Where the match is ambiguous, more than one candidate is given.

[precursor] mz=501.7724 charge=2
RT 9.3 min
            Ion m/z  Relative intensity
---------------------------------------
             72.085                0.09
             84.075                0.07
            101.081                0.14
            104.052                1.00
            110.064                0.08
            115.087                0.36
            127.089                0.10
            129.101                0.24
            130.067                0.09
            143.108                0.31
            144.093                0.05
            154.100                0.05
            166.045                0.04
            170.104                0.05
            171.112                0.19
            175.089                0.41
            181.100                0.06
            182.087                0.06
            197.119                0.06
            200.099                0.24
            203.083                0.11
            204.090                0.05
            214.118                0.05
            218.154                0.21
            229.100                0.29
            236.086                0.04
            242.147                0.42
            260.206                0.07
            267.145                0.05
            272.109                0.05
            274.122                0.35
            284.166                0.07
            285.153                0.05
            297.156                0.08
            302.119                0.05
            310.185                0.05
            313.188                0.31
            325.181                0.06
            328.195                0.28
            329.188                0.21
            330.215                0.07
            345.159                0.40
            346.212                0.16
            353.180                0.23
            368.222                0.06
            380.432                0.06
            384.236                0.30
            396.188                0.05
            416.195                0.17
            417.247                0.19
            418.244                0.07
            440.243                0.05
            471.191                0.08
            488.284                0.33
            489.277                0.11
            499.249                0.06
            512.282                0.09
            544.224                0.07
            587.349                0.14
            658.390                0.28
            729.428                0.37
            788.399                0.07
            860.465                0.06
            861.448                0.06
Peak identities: y2 218.154 | y3 346.212 | y4 417.247 | y5 488.284 | y6 587.349 | y7 658.390 | y8 729.428 | y9 860.465 | b3 274.122 | b4 345.159 | b5 416.195 | y1-H2O 129.101 | y3-H2O 328.195 | y3-NH3 329.188 | a2 115.087 | internal AV 171.112 | internal AM-CO 175.089 | internal AQ 200.099 | internal AM 203.083 | internal AAV 242.147 | internal AAVA 313.188 | immonium M 104.052 | y4 13C 418.244
Possible peptides:
* AAMAAVAAQAK, 99%
Theoretical neutral mass: 1001.5328 Da | Share of listed intensity explained: 65% | Bond coverage: 8 of 10 | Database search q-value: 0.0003 | From protein: Phosphoglycerate mutase (PGAM2, A0A7M7RBA5) | Residues: 242-252 | Organism: Apis mellifera | Order taken from the database: A10-K11

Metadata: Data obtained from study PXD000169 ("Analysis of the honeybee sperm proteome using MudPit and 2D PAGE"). In terms of species, the sample is from Apis mellifera. Experimental condition: material: sperm; time: adult male, 2-3 weeks after emergence; method: MudPIT, strong cation exchange then C18, Agilent QTOF. Protease used: trypsin.